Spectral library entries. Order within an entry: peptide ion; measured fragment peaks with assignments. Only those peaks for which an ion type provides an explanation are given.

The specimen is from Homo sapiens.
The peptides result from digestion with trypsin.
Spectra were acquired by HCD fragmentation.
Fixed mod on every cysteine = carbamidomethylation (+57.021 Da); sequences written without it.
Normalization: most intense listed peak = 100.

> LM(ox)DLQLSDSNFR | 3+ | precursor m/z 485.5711
120.082 7 immonium F
175.072 5 int SD-28
175.120 16 y1
197.129 8 b2-64
201.124 10 int LS
203.067 8 int SD
242.151 6 int LQ
261.128 21 b2
263.071 16 int M(ox)D
305.163 7 y2-17
312.156 11 b3-64
322.189 13 y2
357.178 6 int DLQ
376.155 61 b3
419.206 7 y3-17
436.233 14 y3
461.245 16 a4
489.241 32 b4
504.211 7 int M(ox)DLQ
523.265 100 y4
553.301 6 b5-64
600.273 8 b5-17
617.298 23 b5
620.281 8 y5-18
621.270 6 y5-17
638.292 61 y5
707.315 11 y6-18
725.324 63 y6
820.401 7 y7-18
838.410 12 y7
ID confidence: 99%

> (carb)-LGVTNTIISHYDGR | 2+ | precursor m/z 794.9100
110.072 39 immonium H
129.103 71 a1
136.075 24 immonium Y
157.098 37 b1
175.119 32 y1
199.180 9 int II-28
214.119 78 b2
215.140 10 int TI
216.098 36 int TN
227.176 29 int II
232.140 100 y2
240.134 9 int GVT-18
258.145 11 int GVT
285.192 32 a3
299.137 10 int TNT-18
313.188 32 b3
317.146 21 int TNT
414.233 9 b4
510.238 9 y4
611.320 21 b6-18
647.292 27 y5
734.320 72 y6
847.407 93 y7
960.482 45 y8
1061.546 32 y9
1175.586 33 y10
1259.625 11 y11-17
1276.629 48 y11
ID confidence: 99%